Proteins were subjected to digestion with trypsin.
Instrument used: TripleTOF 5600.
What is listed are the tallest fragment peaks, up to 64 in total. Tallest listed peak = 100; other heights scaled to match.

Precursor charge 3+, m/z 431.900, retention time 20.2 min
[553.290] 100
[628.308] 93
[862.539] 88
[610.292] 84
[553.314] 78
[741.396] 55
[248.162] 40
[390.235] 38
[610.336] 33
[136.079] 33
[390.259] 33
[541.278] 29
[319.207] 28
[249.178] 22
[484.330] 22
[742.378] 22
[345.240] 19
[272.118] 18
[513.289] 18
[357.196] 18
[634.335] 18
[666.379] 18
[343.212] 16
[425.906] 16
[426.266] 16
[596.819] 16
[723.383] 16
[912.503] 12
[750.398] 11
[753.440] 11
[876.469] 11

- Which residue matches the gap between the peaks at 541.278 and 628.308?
  Gap: 87.030 | Match: serine (S) | Residue mass: 87.032

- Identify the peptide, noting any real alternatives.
  TDRPASLYAATK (high, 99%)

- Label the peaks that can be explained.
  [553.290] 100 y5
[628.308] 93 b6
[862.539] 88 n/a
[610.292] 84 b6-H2O
[553.314] 78 n/a
[741.396] 55 b7
[248.162] 40 y2
[390.235] 38 y4
[610.336] 33 n/a
[136.079] 33 Imm-Y
[390.259] 33 n/a
[541.278] 29 b5
[319.207] 28 y3
[249.178] 22 n/a
[484.330] 22 n/a
[742.378] 22 n/a
[345.240] 19 n/a
[272.118] 18 n/a
[513.289] 18 n/a
[357.196] 18 n/a
[634.335] 18 n/a
[666.379] 18 y6
[343.212] 16 n/a
[425.906] 16 precursor-H2O+++
[426.266] 16 n/a
[596.819] 16 y11++
[723.383] 16 b7-H2O
[912.503] 12 n/a
[750.398] 11 n/a
[753.440] 11 y7
[876.469] 11 n/a

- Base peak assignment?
  m/z 553.290 represents y5, namely the last 5 residues (YAATK), charge 1+.

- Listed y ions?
  y2, y3, y4, y5, y6, y7 and y11.